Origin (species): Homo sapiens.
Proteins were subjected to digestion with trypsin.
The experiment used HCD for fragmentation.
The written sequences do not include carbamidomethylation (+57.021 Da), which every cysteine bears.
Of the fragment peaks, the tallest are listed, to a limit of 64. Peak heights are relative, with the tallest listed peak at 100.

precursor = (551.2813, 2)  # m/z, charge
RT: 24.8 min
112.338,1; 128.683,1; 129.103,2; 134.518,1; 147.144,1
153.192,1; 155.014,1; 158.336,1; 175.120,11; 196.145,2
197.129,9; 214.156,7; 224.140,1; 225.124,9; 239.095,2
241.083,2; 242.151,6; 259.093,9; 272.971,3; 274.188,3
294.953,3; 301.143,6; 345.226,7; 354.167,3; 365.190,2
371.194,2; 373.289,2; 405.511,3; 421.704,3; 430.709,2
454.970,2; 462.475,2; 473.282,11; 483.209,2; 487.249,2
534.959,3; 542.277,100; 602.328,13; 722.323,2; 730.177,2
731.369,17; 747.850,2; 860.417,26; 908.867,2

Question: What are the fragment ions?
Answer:
175.120 → y1
274.188 → y2
345.226 → y3
473.282 → y4
602.328 → y5
731.369 → y6
860.417 → y7
430.709 → y7^2
487.249 → y8^2
242.151 → b2
371.194 → b3
421.704 → y7-H2O^2
224.140 → b2-H2O
225.124 → b2-NH3
354.167 → b3-NH3
483.209 → b4-NH3
214.156 → a2
542.277 → parent-H2O^2
241.083 → int(EE-H2O)
259.093 → int(EE)

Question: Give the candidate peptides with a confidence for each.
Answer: QLEEEQAVR
Chance of being right: 0.99

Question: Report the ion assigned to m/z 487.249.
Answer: The signal at m/z 487.249 is annotated y8^2: the last 8 residues (LEEEQAVR), charge 2+.

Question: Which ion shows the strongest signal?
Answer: m/z 542.277 is identified as parent-H2O^2, representing the whole peptide after loss of water.